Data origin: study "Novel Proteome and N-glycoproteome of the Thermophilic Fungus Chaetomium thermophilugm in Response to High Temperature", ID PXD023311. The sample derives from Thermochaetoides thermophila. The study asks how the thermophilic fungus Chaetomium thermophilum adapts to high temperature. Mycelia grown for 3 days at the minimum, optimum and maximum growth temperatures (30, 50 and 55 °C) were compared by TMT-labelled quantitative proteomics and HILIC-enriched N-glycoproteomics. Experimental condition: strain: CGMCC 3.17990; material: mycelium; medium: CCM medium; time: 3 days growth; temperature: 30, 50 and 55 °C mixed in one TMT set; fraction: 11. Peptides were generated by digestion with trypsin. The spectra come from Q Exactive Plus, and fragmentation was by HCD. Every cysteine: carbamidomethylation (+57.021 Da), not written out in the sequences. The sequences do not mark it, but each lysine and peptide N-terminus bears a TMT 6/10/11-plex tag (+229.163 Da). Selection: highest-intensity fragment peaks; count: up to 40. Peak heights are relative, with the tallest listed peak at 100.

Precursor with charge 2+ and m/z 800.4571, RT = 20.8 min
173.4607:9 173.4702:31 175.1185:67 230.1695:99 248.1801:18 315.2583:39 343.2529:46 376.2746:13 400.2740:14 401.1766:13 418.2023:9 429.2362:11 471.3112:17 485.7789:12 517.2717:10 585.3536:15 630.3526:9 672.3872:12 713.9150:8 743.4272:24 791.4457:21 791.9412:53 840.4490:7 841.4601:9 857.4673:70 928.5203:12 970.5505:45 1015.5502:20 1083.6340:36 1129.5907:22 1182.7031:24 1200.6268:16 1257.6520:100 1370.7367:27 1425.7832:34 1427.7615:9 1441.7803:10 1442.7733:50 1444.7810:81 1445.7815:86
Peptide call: IGANSANILVQDR, 90%
Mass error: +3.3 ppm | Intensity explained: 68% | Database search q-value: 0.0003 | From protein: Phosphatidylserine decarboxylase proenzyme 2 (PSD2, G0SDP0) | Position in protein: 745-757 | Neutral mass: 1598.900 Da
Annotated peaks: y1 175.12, cleaved tag 230.17, a1 315.26, b1 343.25, b2 400.27, y3-NH3 401.18, y3 418.20, b3 471.31, y4 517.27, b4 585.35, y5 630.35, b5 672.39, b6 743.43, p-H2O^2 791.45, p-NH3^2 791.94, b7 857.47, y8 928.52, b8 970.55, y9 1015.55, b9 1083.63, y10 1129.59, b10 1182.70, y11 1200.63, y12 1257.65, b12 1425.78